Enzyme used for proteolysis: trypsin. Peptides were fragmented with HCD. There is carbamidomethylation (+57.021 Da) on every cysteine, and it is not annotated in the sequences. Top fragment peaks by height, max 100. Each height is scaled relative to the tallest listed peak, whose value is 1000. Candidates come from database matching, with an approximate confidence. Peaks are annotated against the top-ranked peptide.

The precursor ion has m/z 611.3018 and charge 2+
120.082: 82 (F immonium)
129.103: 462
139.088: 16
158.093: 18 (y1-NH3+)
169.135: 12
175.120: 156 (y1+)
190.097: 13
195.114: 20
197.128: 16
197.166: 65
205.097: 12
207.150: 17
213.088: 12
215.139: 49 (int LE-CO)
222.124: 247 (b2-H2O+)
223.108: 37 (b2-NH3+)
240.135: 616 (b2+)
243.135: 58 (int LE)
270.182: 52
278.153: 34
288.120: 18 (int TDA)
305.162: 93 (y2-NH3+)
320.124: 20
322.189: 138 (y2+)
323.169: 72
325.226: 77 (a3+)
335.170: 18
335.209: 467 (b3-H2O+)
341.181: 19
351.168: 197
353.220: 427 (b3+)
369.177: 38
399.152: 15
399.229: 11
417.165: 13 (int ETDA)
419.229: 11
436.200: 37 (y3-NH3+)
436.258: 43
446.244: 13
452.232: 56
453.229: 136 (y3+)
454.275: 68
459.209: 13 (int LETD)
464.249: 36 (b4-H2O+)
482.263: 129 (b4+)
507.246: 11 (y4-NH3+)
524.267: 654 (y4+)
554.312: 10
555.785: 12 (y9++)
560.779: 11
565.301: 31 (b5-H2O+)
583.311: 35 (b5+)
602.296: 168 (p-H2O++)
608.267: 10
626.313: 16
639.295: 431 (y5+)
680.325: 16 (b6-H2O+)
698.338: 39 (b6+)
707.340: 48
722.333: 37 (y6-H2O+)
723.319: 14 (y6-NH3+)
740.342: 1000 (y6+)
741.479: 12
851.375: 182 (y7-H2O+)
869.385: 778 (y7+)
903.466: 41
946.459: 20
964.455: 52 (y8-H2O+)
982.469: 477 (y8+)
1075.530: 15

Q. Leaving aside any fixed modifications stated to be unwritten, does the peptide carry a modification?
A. Yes, the peptide bears cyclisation to pyroglutamate on the N-terminus.

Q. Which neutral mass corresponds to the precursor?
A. Take the m/z, subtract 1.00728, multiply what remains by 2, and you get 1220.589 Da.

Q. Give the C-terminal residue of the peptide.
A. Arginine [R].

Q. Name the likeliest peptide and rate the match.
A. [Gln->pyro-Glu]-QKLETDAMFR
P(correct): 0.99

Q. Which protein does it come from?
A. Probable splicing factor YJU2B (YJU2B, P13994), residues 139 to 148.

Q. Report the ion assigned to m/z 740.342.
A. The annotation at m/z 740.342 is y6+, which stands for the last 6 residues (TDAMFR), charge 1+.